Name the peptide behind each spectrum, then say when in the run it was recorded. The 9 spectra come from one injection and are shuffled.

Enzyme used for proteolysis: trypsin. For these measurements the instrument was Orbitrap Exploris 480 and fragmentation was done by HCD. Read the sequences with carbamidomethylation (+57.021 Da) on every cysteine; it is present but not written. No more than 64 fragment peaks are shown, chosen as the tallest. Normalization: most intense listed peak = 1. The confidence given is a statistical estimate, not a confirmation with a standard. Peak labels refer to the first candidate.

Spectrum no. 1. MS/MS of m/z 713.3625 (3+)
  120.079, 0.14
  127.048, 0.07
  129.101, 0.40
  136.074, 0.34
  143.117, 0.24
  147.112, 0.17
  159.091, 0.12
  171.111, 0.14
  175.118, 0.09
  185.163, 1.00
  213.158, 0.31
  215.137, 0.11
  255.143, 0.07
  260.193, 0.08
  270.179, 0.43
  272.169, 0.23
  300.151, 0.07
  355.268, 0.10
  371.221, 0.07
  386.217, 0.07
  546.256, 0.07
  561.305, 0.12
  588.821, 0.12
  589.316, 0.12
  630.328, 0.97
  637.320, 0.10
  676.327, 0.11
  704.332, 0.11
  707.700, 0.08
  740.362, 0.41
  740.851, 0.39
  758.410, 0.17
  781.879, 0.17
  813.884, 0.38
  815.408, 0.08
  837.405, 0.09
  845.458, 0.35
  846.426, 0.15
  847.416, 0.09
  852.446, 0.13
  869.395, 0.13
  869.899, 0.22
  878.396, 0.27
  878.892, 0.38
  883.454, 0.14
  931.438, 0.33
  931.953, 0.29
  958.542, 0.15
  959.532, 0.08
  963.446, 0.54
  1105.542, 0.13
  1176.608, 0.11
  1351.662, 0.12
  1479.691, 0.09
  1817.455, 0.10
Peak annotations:
mz,ion
175.118,y1 +R
272.169,y2 +P
386.217,y3 +N
630.328,y5 +PF
845.458,y7 +SK
958.542,y8 +L
561.305,y9^2 +Y
1351.662,y11 +DD
676.327,y11^2
740.362,y13^2 +GA
813.884,y14^2 +M[Oxidation]
878.396,y15^2 +E
963.446,y17^2 +GL
213.158,b2 +IV
270.179,b3 +G
255.143,y2-NH3
781.879,y14-CH4SO^2
869.395,y15-H2O^2
185.163,a2
143.117,internal-GL-CO
171.111,internal-GL
300.151,internal-GLE
120.079,immonium F
136.074,immonium Y
869.899,y15-H2O^2 13C
878.892,y15^2 13C
Sequence: IVGLEM[Oxidation]GADDYLSKPFNPR [90%]
Retention time: 41.0 min

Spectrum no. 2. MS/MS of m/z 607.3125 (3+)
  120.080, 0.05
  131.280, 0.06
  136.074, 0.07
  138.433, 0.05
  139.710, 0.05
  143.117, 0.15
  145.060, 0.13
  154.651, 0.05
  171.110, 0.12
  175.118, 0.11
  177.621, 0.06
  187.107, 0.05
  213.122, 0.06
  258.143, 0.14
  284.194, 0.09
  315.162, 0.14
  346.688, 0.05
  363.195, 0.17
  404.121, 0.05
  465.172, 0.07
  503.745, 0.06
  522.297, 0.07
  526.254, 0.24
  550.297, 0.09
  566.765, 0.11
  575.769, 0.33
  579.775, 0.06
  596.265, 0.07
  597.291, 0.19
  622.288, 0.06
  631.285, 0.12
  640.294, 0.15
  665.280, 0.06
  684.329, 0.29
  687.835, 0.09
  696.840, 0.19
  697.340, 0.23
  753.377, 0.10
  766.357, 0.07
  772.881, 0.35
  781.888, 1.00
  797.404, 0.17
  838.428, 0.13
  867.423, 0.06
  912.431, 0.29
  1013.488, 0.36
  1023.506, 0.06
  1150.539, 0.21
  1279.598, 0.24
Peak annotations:
mz,ion
175.118,y1 +R
363.195,y3 +ST
526.254,y4 +Y
597.291,y5 +A
684.329,y6 +S
797.404,y7 +L
912.431,y8 +D
1013.488,y9 +T
1150.539,y10 +H
575.769,y10^2
1279.598,y11 +E
640.294,y11^2
696.840,y12^2 +I
753.377,y13^2 +L
781.888,y14^2 +G
838.428,y15^2 +I
145.060,b2 +SG
258.143,b3 +I
315.162,b4 +G
1023.506,b10
772.881,b15^2
566.765,y10-H2O^2
631.285,y11-H2O^2
687.835,y12-H2O^2
143.117,internal-GI-CO
171.110,internal-GI
284.194,internal-IGL
136.074,immonium Y
697.340,y12^2 13C
Sequence: SGIGLIEHTDLSAYSTR [99%]
Retention time: 37.4 min

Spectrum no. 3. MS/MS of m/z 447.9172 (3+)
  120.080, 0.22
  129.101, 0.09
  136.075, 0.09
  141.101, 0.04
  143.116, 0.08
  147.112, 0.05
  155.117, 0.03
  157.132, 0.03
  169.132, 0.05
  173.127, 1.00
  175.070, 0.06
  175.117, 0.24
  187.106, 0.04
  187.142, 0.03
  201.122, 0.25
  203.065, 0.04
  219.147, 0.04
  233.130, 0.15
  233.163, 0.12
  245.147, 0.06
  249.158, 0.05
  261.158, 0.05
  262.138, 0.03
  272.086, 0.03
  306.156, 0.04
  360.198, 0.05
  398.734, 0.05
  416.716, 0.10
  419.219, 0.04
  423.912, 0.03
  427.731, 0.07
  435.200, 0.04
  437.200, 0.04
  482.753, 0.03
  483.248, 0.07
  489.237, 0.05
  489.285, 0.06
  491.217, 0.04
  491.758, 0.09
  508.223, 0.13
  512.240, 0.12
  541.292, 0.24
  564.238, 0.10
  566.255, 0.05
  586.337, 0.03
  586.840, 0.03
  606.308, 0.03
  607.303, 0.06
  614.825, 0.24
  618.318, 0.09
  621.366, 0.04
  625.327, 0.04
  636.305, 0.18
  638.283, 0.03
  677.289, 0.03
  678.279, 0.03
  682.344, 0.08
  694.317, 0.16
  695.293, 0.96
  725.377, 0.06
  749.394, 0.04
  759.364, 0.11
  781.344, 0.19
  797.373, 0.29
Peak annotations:
mz,ion
175.117,y1 +R
489.285,y4 +TGR
245.147,y4^2
427.731,y7^2 +HID
491.758,y8^2 +Q
541.292,y9^2 +V
614.825,y10^2 +F
261.158,b2 +IF
419.219,y7-NH3^2
482.753,y8-H2O^2
483.248,y8-NH3^2
606.308,y10-NH3^2
233.163,a2
120.080,immonium F
Sequence: IFVQHIDTGRR [99%]
Retention time: 19.8 min

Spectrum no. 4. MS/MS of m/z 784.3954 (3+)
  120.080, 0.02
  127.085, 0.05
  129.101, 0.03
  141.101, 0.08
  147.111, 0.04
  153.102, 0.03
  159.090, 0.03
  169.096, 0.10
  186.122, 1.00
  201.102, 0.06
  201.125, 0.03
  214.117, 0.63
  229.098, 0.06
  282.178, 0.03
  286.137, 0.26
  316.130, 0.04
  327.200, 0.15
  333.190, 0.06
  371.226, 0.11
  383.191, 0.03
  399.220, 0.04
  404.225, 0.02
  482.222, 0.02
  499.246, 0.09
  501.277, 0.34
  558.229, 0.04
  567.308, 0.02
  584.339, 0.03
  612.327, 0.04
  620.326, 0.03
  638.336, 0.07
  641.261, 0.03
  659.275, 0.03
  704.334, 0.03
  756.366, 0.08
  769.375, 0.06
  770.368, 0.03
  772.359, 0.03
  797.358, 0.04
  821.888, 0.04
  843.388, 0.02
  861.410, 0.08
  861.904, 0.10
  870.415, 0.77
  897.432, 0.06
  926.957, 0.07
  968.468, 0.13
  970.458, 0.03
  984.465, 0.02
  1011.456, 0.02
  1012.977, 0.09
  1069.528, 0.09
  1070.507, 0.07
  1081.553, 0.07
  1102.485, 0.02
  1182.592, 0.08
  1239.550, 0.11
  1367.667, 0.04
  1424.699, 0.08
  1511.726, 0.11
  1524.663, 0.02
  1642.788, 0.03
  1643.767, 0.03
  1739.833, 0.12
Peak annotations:
mz,ion
147.111,y1 +K
333.190,y2 +W
404.225,y3 +A
501.277,y4 +P
638.336,y5 +H
769.375,y6 +M
897.432,y7 +Q
968.468,y8 +A
1081.553,y9 +L
1182.592,y10 +T
1367.667,y12 +GQ
1424.699,y13 +G
1511.726,y14 +S
756.366,y14^2
821.888,y15^2 +M
1739.833,y16 +P
870.415,y16^2
926.957,y17^2 +I
1012.977,y19^2 +GD
1069.528,y20^2 +I
214.117,b2 +NV
327.200,b3 +I
499.246,b5 +GD
612.327,b6 +I
984.465,b10
129.101,y1-H2O
704.334,y13-NH3^2
861.410,y16-H2O^2
861.904,y16-NH3^2
482.222,b5-NH3
186.122,a2
584.339,a6
141.101,internal-PA-CO
169.096,internal-PA
201.102,internal-PM-CO
229.098,internal-PM
286.137,internal-IGD
316.130,internal-PMS
383.191,internal-GDIP
399.220,internal-IGDI
558.229,internal-PMSGGQ
159.090,immonium W
Sequence: NVIGDIPMSGGQTLAQMHPAWK [99%]
Retention time: 44.8 min

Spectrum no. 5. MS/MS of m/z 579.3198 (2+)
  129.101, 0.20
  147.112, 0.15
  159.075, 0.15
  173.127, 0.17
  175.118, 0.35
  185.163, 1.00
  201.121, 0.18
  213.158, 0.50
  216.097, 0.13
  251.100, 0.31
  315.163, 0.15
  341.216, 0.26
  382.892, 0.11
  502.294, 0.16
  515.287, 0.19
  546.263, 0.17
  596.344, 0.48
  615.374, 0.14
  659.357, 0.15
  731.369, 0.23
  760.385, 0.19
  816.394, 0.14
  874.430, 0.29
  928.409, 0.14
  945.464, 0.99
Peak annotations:
mz,ion
175.118,y1 +R
546.263,y5
659.357,y6 +I
760.385,y7 +T
874.430,y8 +N
945.464,y9 +A
213.158,b2 +LV
185.163,a2
216.097,internal-NT
Sequence: LVANTINAGER [99%]
Retention time: 19.7 min

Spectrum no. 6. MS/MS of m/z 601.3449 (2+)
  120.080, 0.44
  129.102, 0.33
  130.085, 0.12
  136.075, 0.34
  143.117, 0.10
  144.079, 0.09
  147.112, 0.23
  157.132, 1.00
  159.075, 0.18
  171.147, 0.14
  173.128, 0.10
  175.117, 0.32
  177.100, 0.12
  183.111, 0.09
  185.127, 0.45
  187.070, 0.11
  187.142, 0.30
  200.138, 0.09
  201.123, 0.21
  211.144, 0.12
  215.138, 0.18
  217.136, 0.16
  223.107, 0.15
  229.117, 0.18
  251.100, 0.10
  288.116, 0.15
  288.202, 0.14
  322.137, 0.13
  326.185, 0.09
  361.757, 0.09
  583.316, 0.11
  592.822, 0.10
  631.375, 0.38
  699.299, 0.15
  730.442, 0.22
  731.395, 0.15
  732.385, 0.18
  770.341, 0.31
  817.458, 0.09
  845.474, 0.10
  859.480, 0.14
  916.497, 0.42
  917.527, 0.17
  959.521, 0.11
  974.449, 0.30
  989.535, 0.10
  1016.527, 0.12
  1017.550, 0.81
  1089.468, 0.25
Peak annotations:
mz,ion
175.117,y1 +R
288.202,y2 +L
631.375,y5 +TLE
730.442,y6 +V
859.480,y7 +E
916.497,y8 +G
1017.550,y9 +T
185.127,b2 +AI
157.132,a2
592.822,parent-NH3^2
288.116,internal-TGE
Sequence: AITGEVTLELR [99%]
Retention time: 37.1 min

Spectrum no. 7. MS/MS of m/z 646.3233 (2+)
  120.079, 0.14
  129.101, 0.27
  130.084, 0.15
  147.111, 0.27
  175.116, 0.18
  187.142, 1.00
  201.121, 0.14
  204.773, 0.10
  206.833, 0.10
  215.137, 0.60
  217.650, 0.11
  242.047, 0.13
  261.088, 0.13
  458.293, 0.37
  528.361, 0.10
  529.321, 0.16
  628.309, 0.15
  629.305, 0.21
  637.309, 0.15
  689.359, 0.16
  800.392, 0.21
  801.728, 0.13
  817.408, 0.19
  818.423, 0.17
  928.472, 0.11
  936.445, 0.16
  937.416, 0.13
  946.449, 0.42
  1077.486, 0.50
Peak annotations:
mz,ion
147.111,y1 +K
458.293,y4 +PTI
529.321,y5 +A
689.359,y6 +C
817.408,y7 +Q
946.449,y8 +E
1077.486,y9 +M
215.137,b2 +TL
129.101,y1-H2O
130.084,y1-NH3
800.392,y7-NH3
187.142,a2
637.309,parent-H2O^2
261.088,internal-ME
Sequence: TLMEQCAPTIK [99%]
Retention time: 27.3 min

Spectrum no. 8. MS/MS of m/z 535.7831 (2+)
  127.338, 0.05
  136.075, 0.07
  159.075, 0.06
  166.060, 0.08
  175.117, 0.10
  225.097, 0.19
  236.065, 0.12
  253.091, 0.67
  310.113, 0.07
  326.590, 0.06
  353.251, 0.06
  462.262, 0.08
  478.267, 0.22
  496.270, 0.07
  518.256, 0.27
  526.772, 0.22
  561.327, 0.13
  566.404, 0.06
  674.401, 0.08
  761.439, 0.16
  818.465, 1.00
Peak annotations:
mz,ion
175.117,y1 +R
462.262,y4 +SLS
561.327,y5 +V
674.401,y6 +L
761.439,y7 +S
818.465,y8 +G
478.267,y9^2 +H
253.091,b2 +DH
310.113,b3 +G
225.097,a2
526.772,parent-H2O^2
Sequence: DHGSLVSLSR [99%]
Retention time: 23.3 min

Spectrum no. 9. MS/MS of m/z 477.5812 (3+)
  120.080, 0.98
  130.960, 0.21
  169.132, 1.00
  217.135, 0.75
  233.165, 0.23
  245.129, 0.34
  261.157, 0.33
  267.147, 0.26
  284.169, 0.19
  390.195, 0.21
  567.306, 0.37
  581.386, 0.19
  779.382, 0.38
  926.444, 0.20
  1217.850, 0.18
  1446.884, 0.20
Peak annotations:
mz,ion
284.169,y2 +HK
567.306,y4 +PW
779.382,y6 +PD
390.195,y6^2
926.444,y7 +F
245.129,b2 +LM
267.147,y2-NH3
217.135,a2
233.165,internal-LF-CO
261.157,internal-LF
120.080,immonium F
Sequence: LMLFFPDPWHK [99%]
Retention time: 54.0 min